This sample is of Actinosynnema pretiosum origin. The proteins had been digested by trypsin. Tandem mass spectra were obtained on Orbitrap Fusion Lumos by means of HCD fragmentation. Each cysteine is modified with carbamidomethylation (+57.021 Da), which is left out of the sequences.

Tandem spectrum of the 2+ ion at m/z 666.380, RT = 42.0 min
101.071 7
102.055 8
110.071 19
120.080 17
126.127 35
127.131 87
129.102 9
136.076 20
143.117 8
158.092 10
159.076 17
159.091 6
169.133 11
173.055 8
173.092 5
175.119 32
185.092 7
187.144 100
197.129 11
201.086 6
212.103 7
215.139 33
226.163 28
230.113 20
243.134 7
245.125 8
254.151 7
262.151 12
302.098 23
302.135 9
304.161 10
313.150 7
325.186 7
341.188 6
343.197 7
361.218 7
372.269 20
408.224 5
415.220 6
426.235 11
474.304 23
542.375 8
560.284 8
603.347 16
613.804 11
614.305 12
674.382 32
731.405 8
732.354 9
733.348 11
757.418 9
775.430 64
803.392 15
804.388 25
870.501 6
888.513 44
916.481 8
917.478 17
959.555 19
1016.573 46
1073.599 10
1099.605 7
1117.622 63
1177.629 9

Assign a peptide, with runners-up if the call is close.
TLTGALTAELVSR
Estimated confidence: firm

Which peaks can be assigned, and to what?
102.06 = imm E, 158.09 = y1-NH3, 159.08 = TG internal, 173.09 = TA internal, 175.12 = y1, 187.14 = a2, 197.13 = b2-H2O, 201.09 = AE internal, 212.10 = TGA-H2O internal, 215.14 = b2, 230.11 = TGA internal, 243.13 = EL internal, 245.13 = y2-NH3, 262.15 = y2, 302.14 = TAE internal, 343.20 = LTGA internal, 361.22 = y3, 415.22 = LTAE internal, 426.24 = b5-H2O, 474.30 = y4, 603.35 = y5, 674.38 = y6, 757.42 = y7-H2O, 775.43 = y7, 870.50 = y8-H2O, 888.51 = y8, 959.56 = y9, 1016.57 = y10, 1099.61 = y11-H2O, 1117.62 = y11

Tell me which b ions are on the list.
b2.